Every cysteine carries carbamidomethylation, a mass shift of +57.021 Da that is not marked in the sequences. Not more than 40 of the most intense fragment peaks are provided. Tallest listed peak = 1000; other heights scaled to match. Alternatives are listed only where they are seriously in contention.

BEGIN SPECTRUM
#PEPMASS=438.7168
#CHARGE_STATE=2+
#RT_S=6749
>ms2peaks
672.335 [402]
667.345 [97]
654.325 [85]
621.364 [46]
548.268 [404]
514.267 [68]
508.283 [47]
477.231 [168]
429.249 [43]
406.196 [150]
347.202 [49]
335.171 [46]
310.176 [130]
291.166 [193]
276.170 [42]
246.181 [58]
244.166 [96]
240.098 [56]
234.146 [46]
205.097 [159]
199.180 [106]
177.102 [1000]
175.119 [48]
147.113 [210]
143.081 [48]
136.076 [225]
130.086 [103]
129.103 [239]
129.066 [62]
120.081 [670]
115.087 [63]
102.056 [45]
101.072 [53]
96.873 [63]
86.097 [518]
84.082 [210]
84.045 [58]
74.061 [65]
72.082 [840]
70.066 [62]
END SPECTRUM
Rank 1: GFGTGFYK (98%)
Modified residues: none | Elemental formula: C43H57N9O11 | Explained intensity: 50% | Backbone bonds with an ion: 4 of 7 | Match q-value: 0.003 | Measured neutral mass: 875.419 Da | Specificity: one end was not made by the enzyme | Order not shown by the fragments: G1-F2, G3-T4, G5-F6
Peak annotations:
- 177.102: a2
- 120.081: imm F
- 672.335: y6
- 129.103: y1-H2O
- 136.076: imm Y
- 84.082: imm K-NH3
- 147.113: y1
- 205.097: b2
- 310.176: y2
- 130.086: y1-NH3
- 654.325: y6-H2O
- 514.267: y4
- 74.061: imm T

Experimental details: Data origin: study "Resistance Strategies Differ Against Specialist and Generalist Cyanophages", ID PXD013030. The sample: organism: Synechococcus; treatment: cyanophage infection. Digestion: trypsin. For these measurements the instrument was Q Exactive and fragmentation was done by HCD.